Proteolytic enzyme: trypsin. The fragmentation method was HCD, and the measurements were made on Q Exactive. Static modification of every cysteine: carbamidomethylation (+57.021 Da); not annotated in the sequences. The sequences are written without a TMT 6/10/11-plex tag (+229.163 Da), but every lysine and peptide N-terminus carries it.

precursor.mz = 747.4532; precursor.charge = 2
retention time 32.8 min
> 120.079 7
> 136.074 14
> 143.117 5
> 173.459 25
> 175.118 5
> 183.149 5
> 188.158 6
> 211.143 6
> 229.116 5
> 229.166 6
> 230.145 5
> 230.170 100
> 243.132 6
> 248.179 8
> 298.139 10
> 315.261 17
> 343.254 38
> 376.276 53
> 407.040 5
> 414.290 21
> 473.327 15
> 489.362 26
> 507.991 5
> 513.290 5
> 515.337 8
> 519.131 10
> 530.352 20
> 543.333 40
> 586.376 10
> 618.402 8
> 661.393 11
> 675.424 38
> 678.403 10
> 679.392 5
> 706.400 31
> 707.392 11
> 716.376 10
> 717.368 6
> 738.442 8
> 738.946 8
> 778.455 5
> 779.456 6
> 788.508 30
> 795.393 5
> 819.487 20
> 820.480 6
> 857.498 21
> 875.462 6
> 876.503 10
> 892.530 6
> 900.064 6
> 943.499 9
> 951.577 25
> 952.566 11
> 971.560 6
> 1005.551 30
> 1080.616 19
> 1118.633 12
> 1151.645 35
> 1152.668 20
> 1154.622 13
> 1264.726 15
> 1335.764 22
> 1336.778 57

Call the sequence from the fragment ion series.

Precursor neutral mass is 1492.892 Da (m/z 747.4532, charge state 2+).

y series, C-terminal residue first, counted from water plus a proton (19.018):
y1 376.276: +357.258 = K(+229.16)
y2 489.362: +113.086 = L/I
y3 618.402: +129.040 = E
y4 675.424: +57.022 = G
y5 788.508: +113.084 = L/I
y6 951.577: +163.069 = Y
y7 1080.616: +129.039 = E
y8 1151.645: +71.029 = A
Last y ion to MH+: 342.25 = L/I with the terminal +229.16

b series, read from the N-terminus, beginning at a proton (1.007):
b1 343.254: +342.247 = L/I with the terminal +229.16
b2 414.290: +71.036 = A
b3 543.333: +129.043 = E
b4 706.400: +163.067 = Y
b5 819.487: +113.087 = L/I
b6 876.503: +57.016 = G
b7 1005.551: +129.048 = E
b8 1118.633: +113.082 = L/I
MH+ less water exceeds the last b ion by 357.26, corresponding to K(+229.16)

Peptide matched to the spectrum: LAEYLGELK, computed mass 1492.891 Da. The ladders do not distinguish L from I.

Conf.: 99%
Fragment matches: 136.074 [Y immonium], 230.170 [cleaved tag], 243.132 [internal-EL], 315.261 [a1], 343.254 [b1], 376.276 [y1], 414.290 [b2], 489.362 [y2], 515.337 [a3], 543.333 [b3], 618.402 [y3], 675.424 [y4], 678.403 [a4], 706.400 [b4], 738.442 [parent-18^2+], 738.946 [parent-17^2+], 788.508 [y5], 819.487 [b5], 876.503 [b6], 951.577 [y6], 1005.551 [b7], 1080.616 [y7], 1118.633 [b8], 1151.645 [y8]